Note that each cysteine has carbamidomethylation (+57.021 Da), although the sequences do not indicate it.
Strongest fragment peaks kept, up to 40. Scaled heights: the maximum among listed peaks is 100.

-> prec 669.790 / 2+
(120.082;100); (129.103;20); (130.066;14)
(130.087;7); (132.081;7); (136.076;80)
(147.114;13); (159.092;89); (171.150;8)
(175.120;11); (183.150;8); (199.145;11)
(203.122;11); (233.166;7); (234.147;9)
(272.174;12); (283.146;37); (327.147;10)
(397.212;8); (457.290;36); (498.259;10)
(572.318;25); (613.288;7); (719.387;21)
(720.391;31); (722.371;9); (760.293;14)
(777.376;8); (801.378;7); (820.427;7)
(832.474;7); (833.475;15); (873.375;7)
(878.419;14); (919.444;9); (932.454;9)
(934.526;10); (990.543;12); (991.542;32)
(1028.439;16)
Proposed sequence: FYDNWDTYSK (confident)
Modifications: none
Elemental formula: C63H79N13O20
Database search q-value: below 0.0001
Neutral mass: 1337.565 Da
Order taken from the database: F1-Y2, D3-W5
Peaks accounted for: 120.08 -> imm. F; 129.10 -> y1-H2O; 130.09 -> y1-NH3; 136.08 -> imm. Y; 147.11 -> y1; 159.09 -> imm. W; 234.15 -> y2; 283.15 -> a2; 397.21 -> y3; 498.26 -> y4; 613.29 -> y5; 1028.44 -> y8

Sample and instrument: The biological source of the sample is Candida albicans. Recorded for this sample: material: isolated mitochondria; extract: FASP trypsin digest. Proteins were cut into peptides with trypsin. Instrument = LTQ Orbitrap Elite; fragmentation = HCD.